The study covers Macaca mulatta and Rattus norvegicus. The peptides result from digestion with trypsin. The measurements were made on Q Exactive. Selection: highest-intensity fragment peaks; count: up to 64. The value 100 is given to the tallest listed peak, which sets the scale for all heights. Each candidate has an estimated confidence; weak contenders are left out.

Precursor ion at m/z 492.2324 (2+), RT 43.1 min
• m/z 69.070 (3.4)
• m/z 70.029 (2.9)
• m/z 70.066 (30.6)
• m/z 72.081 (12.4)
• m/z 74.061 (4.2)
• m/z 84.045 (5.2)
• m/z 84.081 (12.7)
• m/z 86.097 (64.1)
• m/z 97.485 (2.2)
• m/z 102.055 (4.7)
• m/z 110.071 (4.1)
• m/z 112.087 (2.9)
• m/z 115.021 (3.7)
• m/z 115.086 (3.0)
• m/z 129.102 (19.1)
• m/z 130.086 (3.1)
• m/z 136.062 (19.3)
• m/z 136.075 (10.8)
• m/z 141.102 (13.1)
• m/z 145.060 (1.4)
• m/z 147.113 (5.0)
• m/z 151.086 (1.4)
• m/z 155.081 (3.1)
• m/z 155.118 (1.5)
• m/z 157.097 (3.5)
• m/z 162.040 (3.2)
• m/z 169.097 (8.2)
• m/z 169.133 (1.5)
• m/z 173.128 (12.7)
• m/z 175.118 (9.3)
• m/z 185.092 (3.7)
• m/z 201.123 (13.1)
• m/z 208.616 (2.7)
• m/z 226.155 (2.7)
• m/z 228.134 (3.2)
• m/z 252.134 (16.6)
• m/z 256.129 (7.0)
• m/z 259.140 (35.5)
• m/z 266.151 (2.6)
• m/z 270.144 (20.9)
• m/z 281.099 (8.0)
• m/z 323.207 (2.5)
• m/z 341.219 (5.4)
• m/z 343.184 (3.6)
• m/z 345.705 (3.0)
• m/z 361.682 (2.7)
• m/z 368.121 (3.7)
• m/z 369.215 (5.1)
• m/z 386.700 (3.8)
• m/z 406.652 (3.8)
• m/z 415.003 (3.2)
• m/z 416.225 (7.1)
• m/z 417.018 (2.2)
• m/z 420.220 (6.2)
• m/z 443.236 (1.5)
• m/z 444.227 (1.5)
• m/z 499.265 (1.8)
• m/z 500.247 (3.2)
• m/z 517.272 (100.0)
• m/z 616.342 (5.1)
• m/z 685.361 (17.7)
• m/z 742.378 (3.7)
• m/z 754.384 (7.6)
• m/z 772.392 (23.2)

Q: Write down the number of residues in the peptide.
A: It has 9 residues.

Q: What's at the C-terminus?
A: Residue: arginine (R).

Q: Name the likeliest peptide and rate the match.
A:
1. ISS[Phospho]VPGTSR 0.99

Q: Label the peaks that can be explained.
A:
* 70.066 = Imm-P
* 72.081 = Imm-V
* 74.061 = Imm-T
* 86.097 = Imm-L/I
* 112.087 = Imm-R-17
* 155.081 = int PG
* 173.128 = a2
* 175.118 = y1
* 201.123 = b2
* 256.129 = int PGT
* 259.140 = y5(2+)
* 270.144 = b3-98
* 343.184 = y7-98(2+)
* 368.121 = b3
* 369.215 = b4-98
* 386.700 = y8-98(2+)
* 420.220 = y4
* 499.265 = y5-18
* 500.247 = y5-17
* 517.272 = y5
* 616.342 = y6
* 685.361 = y7-98
* 772.392 = y8-98

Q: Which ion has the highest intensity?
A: At m/z 517.272: y5, corresponding to the last 5 residues (PGTSR), charge 1+.

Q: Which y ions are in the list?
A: y1, y4, y5 and y6.

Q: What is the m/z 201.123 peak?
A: m/z 201.123 represents b2, namely the first 2 residues (IS), charge 1+.

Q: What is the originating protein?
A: Protein bassoon (Bsn, O88778, Rattus norvegicus), residues 1636 to 1644; it is shared, with other genes numbering 2.